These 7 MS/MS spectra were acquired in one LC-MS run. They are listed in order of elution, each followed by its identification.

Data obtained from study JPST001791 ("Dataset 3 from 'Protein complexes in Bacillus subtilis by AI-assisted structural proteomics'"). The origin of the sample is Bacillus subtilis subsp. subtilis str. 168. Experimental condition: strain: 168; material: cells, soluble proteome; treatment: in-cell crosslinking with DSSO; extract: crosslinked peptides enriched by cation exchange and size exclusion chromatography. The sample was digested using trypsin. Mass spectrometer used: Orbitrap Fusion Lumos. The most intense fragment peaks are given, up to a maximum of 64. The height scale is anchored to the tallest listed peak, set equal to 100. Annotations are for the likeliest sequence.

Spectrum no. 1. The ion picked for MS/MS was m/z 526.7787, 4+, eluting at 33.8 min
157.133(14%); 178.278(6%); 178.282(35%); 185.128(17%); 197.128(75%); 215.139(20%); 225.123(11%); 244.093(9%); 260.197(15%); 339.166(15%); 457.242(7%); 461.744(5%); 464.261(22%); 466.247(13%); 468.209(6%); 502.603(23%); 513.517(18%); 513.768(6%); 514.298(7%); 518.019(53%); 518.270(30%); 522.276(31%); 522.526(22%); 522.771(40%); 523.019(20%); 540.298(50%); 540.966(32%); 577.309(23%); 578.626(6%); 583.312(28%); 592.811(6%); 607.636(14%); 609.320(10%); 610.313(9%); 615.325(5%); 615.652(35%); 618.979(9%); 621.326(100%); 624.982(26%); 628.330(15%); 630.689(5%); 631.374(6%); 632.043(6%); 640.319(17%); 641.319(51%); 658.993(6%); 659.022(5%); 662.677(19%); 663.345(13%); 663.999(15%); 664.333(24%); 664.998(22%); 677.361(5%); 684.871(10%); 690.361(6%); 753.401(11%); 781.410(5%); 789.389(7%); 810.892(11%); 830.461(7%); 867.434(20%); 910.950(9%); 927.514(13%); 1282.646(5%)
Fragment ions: y2 +LK = 260.20; y7 = 830.46; y8 +P = 927.51; y8++ = 464.26; y10++ +EQ = 592.81; y11++ +A = 628.33; y12++ +I = 684.87; y13++ +H = 753.40; y13+++ = 502.60; y14+++ +I = 540.30; y15+++ +E = 583.31; y16+++ +N = 621.33; y16++++ = 466.25; y17+++ +I = 659.02; b2-H2O = 225.12; b3-H2O = 339.17; b4-H2O = 468.21; a2 = 215.14; precursor-H2O++++ = 522.28; precursor-NH3++++ = 522.53
Putative peptide: EINEIHIAEQPPSKEELK
ID confidence: very strong

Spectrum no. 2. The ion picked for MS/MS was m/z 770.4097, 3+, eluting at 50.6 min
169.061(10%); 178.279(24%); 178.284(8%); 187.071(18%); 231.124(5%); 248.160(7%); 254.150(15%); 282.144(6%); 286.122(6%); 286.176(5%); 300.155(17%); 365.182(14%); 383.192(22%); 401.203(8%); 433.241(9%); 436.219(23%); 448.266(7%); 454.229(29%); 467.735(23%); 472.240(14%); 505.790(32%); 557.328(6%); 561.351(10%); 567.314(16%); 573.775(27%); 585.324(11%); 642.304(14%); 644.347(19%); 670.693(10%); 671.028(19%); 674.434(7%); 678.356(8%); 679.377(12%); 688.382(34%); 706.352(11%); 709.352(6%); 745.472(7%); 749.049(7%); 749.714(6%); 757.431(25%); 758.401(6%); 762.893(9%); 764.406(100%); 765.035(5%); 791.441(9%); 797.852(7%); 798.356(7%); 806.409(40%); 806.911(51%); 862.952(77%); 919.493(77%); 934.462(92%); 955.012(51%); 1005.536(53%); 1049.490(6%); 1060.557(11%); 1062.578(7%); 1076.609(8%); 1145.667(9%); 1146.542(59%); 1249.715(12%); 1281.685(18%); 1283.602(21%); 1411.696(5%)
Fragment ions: y2 +TK = 248.16; y4 +GQ = 433.24; y6 +FE = 709.35; y8 +PQ = 934.46; y8++ = 467.74; y9 +D = 1049.49; y10 +P = 1146.54; y10++ = 573.78; y11 +H = 1283.60; y11++ = 642.30; y12 +K = 1411.70; y12++ = 706.35; y13++ +I = 762.89; y14++ +S = 806.41; y15++ +I = 862.95; y16++ +I = 919.49; y17++ +A = 955.01; y18++ +T = 1005.54; y18+++ = 670.69; b2 +EG = 187.07; b3 +L = 300.16; b4 +T = 401.20; b5 +A = 472.24; b6 +I = 585.32; b13++ = 688.38; b2-H2O = 169.06; b3-H2O = 282.14; b4-H2O = 383.19; b5-H2O = 454.23; b6-H2O = 567.31; b11-H2O = 1145.67; b13-H2O++ = 679.38; a6 = 557.33; precursor-H2O+++ = 764.41; LTA internal = 286.18; y18+++ isotope = 671.03; y14++ isotope = 806.91
Putative peptide: EGLTAIISIKHPDPQFEGQTK
ID confidence: very strong

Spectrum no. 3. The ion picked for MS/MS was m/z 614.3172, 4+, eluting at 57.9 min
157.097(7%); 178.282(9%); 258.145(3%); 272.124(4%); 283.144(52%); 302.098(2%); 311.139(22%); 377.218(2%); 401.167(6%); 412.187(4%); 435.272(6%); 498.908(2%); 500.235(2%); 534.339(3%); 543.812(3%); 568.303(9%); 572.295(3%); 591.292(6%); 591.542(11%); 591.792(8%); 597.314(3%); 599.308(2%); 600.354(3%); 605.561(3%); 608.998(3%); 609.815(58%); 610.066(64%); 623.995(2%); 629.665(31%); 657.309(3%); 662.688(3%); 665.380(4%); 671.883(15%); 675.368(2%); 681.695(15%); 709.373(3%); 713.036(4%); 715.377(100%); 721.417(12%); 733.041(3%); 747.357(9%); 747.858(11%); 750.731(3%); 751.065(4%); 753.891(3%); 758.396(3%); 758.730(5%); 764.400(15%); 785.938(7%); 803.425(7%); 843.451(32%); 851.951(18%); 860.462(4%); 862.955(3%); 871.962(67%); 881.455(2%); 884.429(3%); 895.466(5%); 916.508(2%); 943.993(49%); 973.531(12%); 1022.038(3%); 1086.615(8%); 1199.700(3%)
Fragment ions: y3 +IFR = 435.27; y4 +V = 534.34; y5 +M = 665.38; y7 +TD = 881.46; y12++ = 753.89; y13++ +V = 803.43; y14++ +P = 851.95; y14+++ = 568.30; y15++ +S = 895.47; y15+++ = 597.31; y16++ +P = 943.99; y16+++ = 629.67; y17+++ +V = 662.69; y18++ +G = 1022.04; y18+++ = 681.70; y19+++ +T = 715.38; y20+++ +F = 764.40; b2 +YF = 311.14; b3 +T = 412.19; a2 = 283.14; precursor-H2O++++ = 609.82; precursor-NH3++++ = 610.07; GV internal = 157.10; TGV internal = 258.15
Putative peptide: YFTGVPSPVKRPEDTDMVIFR
ID confidence: very strong

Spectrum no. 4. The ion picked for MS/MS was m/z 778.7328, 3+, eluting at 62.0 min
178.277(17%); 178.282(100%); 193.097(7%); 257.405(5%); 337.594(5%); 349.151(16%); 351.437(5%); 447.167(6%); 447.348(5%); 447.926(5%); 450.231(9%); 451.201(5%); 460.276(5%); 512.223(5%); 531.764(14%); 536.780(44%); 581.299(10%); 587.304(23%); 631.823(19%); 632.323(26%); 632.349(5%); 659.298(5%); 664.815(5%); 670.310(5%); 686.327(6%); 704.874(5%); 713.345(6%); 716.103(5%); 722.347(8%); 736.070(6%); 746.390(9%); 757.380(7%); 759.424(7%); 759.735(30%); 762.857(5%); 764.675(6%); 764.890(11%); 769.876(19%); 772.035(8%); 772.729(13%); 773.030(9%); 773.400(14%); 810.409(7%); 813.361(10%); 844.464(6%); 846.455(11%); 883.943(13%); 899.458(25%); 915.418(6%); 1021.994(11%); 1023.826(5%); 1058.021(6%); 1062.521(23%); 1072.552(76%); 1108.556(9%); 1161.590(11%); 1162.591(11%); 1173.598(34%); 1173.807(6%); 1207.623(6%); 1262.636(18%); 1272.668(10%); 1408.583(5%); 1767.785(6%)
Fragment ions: y4 = 460.28; y7 +ADI = 759.42; y8 +S = 846.46; y10 +PE = 1072.55; y10++ = 536.78; y11 +T = 1173.60; y11++ = 587.30; y12 +V = 1272.67; b8 = 757.38; b10 +AA = 899.46; b10++ = 450.23; b11 +Y = 1062.52; b11++ = 531.76; b12 +V = 1161.59; b12++ = 581.30; b13 +T = 1262.64; b13++ = 631.82; b9-H2O = 810.41; precursor-H2O+++ = 772.73; b13++ isotope = 632.32; b12 isotope = 1162.59
Putative peptide: DKGGNTAIAAYVTPESADIEALK
ID confidence: strong

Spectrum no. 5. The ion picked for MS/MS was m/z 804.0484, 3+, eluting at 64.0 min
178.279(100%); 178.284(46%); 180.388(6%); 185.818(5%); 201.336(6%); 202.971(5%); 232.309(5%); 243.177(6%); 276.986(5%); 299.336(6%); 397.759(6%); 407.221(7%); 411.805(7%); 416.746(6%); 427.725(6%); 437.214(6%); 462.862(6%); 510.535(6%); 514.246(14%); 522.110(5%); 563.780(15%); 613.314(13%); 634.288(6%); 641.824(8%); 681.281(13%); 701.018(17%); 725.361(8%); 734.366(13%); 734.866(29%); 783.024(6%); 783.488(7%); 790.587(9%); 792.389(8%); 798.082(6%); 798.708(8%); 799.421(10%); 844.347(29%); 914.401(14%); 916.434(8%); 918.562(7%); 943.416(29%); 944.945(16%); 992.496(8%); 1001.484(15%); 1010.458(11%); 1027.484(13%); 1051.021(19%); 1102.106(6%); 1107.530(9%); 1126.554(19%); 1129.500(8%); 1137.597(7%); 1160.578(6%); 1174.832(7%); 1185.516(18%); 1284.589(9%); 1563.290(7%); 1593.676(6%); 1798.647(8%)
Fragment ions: y3 +FDR = 437.21; y5 +ED = 681.28; y6 +Y = 844.35; y7 +V = 943.42; y10 +GNA = 1185.52; y11 +V = 1284.59; b8 = 914.40; b9 +I = 1027.48; b9++ = 514.25; b10 +V = 1126.55; b10++ = 563.78; b11++ +V = 613.31; b12++ +G = 641.82; b14++ +NA = 734.37; y11-NH3++ = 634.29; b9-NH3 = 1010.46; b14-H2O++ = 725.36
Putative peptide: QYAEHADVIVVGNAVYEDFDR
ID confidence: strong

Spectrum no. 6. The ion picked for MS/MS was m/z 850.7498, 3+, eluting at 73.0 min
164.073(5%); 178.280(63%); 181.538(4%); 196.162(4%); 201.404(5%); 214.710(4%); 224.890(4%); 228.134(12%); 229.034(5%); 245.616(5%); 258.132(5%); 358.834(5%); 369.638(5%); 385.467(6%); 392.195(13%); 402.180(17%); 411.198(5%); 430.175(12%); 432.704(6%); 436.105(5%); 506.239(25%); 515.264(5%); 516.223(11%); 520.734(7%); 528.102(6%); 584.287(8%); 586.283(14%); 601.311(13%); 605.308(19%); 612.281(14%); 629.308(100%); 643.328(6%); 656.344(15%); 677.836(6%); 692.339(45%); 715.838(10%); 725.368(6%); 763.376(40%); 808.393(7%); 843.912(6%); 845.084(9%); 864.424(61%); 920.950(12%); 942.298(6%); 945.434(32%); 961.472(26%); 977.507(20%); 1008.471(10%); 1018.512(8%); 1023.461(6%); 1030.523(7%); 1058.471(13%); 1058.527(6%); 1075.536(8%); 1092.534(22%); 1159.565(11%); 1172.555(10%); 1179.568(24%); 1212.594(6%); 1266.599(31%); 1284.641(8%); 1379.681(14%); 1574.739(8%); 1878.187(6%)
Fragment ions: y3 +C[+71.0371]AK = 392.20; y4 +N = 506.24; y5 +V = 605.31; y6 +S = 692.34; y7 +A = 763.38; y8 +T = 864.42; y9 +I = 977.51; y10 +D = 1092.53; y11 +S = 1179.57; y12 +S = 1266.60; y13 +L = 1379.68; y18++ = 961.47; b2 +NL = 228.13; b3 +C[+71.0371] = 402.18; b4 +N = 516.22; b5 +I = 629.31; b9 = 1058.47; b11 +LL = 1284.64; b5-NH3 = 612.28; a5 = 601.31; PC[+71.0371]SA internal = 430.18; LC[+71.0371]NI internal = 515.26; PC[+71.0371]SALL internal = 656.34
Putative peptide: NLC[+71.0371]NIPC[+71.0371]SALLSSDITASVNC[+71.0371]AK
ID confidence: strong

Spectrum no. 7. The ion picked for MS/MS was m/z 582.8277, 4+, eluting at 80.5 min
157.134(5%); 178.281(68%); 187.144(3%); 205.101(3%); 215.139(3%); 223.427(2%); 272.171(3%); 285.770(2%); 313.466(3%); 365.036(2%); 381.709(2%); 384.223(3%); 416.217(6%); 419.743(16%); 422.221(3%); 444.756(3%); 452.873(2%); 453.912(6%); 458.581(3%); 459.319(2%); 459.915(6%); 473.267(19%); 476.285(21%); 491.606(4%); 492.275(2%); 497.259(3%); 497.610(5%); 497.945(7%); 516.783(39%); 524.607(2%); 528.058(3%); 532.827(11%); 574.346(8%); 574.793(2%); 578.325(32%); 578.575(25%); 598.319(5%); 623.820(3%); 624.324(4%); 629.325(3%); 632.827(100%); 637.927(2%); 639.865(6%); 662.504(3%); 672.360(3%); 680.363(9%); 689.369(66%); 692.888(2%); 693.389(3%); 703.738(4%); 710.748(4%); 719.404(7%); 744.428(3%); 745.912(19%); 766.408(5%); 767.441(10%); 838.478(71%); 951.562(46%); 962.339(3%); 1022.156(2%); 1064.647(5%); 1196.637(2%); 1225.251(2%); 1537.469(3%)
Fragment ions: y2 +PR = 272.17; y7++ = 444.76; y8++ +G = 473.27; y9++ +S = 516.78; y11++ +TM = 632.83; y11+++ = 422.22; y12++ +L = 689.37; y12+++ = 459.92; y13++ +I = 745.91; y13+++ = 497.61; y19+++ = 719.40; b7 = 767.44; b7++ = 384.22; b8 +A = 838.48; b8++ = 419.74; b9 +I = 951.56; b9++ = 476.29; b10 +L = 1064.65; b10++ = 532.83; y11-H2O++ = 623.82; y12-H2O++ = 680.36; b11-H2O++ = 574.35; b12-H2O++ = 639.87; precursor-H2O++++ = 578.33; precursor-NH3++++ = 578.58; TL-CO internal = 187.14; TL internal = 215.14; y13+++ isotope = 497.95; y11-H2O++ isotope = 624.32
Putative peptide: ATLRPDLAILTMSGFLEARPR
ID confidence: strong